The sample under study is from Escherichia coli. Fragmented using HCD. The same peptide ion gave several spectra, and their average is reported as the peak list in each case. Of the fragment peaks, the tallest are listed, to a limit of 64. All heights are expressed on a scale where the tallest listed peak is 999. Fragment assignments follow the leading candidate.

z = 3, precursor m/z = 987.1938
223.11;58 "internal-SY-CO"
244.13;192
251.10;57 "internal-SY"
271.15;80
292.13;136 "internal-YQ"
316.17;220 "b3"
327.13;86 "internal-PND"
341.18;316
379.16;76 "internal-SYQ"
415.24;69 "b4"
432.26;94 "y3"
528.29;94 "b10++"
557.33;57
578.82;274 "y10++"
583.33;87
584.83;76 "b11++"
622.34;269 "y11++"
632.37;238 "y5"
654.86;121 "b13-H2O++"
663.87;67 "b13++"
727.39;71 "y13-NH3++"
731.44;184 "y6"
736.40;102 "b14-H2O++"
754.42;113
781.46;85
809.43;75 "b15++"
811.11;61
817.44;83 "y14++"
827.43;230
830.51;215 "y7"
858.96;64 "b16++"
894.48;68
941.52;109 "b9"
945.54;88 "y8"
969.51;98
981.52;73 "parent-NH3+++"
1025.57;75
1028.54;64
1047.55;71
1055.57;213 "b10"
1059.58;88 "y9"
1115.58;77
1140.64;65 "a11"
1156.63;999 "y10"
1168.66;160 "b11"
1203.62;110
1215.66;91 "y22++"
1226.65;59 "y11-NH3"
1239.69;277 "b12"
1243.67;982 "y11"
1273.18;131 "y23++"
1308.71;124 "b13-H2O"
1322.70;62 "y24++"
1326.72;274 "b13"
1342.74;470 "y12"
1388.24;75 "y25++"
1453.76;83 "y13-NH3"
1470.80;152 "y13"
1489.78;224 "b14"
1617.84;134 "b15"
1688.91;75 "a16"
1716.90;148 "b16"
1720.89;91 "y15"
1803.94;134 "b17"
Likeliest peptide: AIMVN[+0.9840]GRVVNIASYQVSPNDVVSIREK, 99%
Molecular formula: C128H215N37O41S; Protein: Small ribosomal subunit protein uS4 (rpsD, P0A7V8); Position in protein: 122-148; Order not fixed by the main ion series: A1-I2, G6-V9, S23-I24, R25-K27